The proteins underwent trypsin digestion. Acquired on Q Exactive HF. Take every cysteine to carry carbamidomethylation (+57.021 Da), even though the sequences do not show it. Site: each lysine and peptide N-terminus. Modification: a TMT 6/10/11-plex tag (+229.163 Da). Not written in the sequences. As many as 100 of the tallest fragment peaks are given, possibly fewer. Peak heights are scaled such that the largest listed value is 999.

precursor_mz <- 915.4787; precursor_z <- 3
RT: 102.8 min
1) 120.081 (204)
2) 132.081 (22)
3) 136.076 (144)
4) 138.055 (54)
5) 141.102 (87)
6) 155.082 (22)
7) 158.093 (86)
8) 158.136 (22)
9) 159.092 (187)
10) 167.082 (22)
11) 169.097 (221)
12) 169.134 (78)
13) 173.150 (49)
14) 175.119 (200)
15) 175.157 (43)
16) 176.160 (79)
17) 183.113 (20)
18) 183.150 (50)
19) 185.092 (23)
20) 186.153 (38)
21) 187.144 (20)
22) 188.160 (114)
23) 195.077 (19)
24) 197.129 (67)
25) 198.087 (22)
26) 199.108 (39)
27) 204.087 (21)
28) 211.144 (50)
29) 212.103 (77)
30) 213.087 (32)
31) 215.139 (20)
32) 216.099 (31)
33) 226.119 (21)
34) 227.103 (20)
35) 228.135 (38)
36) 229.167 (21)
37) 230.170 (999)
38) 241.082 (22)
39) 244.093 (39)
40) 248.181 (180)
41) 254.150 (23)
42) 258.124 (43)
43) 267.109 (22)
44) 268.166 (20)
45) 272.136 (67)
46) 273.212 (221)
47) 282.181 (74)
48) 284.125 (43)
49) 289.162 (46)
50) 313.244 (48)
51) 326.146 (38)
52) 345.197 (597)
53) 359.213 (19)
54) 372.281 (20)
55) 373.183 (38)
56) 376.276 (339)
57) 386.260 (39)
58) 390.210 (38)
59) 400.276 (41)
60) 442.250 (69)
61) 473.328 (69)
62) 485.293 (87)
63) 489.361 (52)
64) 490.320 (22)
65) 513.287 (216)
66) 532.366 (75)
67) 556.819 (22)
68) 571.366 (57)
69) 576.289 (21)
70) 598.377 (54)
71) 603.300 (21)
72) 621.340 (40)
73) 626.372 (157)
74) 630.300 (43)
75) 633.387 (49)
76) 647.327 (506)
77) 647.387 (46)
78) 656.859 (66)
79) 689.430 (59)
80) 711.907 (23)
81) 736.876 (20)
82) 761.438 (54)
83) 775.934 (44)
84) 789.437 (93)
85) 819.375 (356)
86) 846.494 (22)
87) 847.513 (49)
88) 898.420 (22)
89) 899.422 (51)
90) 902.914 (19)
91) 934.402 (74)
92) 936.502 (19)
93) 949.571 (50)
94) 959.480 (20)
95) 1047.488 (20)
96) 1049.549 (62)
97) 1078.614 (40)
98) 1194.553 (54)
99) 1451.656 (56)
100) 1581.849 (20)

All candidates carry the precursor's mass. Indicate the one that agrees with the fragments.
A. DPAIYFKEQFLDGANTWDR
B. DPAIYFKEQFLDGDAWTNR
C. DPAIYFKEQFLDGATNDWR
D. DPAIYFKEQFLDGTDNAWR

B, peptide DPAIYFKEQFLDGDAWTNR. Matches among the b and y ions: 15 for A, 20 for B, 15 for C and 15 for D.

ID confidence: near certain
Fragment matches:
  120.081 immonium F
  136.076 immonium Y
  141.102 PA-CO internal
  158.093 y1-NH3
  159.092 immonium W
  169.097 PA internal
  175.119 y1
  198.087 TN-H2O internal
  216.099 TN internal
  230.170 whole tag
  244.093 GDA internal
  258.124 AW internal
  272.136 y2-NH3
  282.181 PAI internal
  289.162 y2
  345.197 b1
  373.183 y3-NH3
  390.210 y3
  442.250 b2
  485.293 a3
  513.287 b3
  576.289 y4
  598.377 a4
  626.372 b4
  630.300 y5-NH3
  647.327 y5
  647.387 b7 2+
  711.907 b8 2+
  761.438 a5
  775.934 b9 2+
  789.437 b5
  819.375 y7
  934.402 y8
  936.502 b6
  949.571 PAIYFK internal
  1047.488 y9
  1049.549 b14 2+
  1194.553 y10
  1451.656 y12